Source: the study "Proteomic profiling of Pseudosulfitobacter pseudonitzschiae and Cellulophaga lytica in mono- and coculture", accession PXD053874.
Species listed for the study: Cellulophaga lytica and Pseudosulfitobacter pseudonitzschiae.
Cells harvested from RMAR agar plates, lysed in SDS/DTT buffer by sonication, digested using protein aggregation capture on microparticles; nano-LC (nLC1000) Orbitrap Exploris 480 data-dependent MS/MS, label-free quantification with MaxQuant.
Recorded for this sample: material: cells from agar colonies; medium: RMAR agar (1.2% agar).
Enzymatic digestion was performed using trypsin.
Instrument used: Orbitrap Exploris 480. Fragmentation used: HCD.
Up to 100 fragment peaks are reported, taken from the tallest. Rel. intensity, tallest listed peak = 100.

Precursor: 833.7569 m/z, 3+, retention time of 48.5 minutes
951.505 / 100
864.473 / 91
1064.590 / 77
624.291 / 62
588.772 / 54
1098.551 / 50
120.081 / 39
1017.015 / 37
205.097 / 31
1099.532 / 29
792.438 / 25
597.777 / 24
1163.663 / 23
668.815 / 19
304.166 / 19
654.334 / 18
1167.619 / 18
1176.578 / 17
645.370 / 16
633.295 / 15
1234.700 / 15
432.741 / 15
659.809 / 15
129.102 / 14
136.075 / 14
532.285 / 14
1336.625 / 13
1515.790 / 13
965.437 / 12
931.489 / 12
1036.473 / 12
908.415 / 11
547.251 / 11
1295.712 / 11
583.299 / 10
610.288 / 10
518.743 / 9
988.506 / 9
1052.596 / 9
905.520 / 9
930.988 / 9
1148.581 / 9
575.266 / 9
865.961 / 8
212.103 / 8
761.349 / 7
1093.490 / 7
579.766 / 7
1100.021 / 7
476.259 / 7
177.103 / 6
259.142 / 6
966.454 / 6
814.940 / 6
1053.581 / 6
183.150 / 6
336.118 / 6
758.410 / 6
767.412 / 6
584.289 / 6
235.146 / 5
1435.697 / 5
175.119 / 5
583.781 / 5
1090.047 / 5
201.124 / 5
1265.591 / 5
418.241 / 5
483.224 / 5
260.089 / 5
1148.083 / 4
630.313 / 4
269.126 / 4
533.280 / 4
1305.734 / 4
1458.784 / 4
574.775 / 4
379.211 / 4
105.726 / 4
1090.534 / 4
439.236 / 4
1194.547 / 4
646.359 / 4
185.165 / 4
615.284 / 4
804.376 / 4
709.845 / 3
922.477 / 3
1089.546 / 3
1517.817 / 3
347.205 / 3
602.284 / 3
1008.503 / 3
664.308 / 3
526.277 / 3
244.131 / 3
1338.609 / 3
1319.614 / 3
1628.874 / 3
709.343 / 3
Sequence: DGSLKEMFGAGTAAVISPIAGFGFR [90%]
Molecular formula: C113H175N29O33S
Matched intensity: 60%
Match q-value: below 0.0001
Observed mass: 2498.249 Da
Order not fixed by the main ion series: D1-S3, L4-E6
Fragment matches: y1 at 175.119, y3 at 379.211, y4 at 526.277, y5 at 583.299, y6 at 654.334, y7 at 767.412, y8 at 864.473, y8^2+ at 432.741, y9 at 951.505, y9^2+ at 476.259, y10 at 1064.590, y11 at 1163.663, y12 at 1234.700, y13 at 1305.734, b3 at 260.089, b6 at 630.313, b7 at 761.349, b8 at 908.415, b9 at 965.437, b9^2+ at 483.224, b10 at 1036.473, b10^2+ at 518.743, b11 at 1093.490, b11^2+ at 547.251, b12 at 1194.547, b12^2+ at 597.777, b13 at 1265.591, b13^2+ at 633.295, b14 at 1336.625, b14^2+ at 668.815, b15 at 1435.697, b23^2+ at 1089.546, y16-NH3 at 1517.817, b12-H2O^2+ at 588.772, b13-H2O^2+ at 624.291, b14-NH3 at 1319.614, b14-H2O^2+ at 659.809, b15-H2O^2+ at 709.343, b15-NH3^2+ at 709.845, internal FG-CO at 177.103, internal SL at 201.124, internal FG at 205.097, internal TAA at 244.131, F immonium at 120.081, b23^2+ iso1 at 1090.047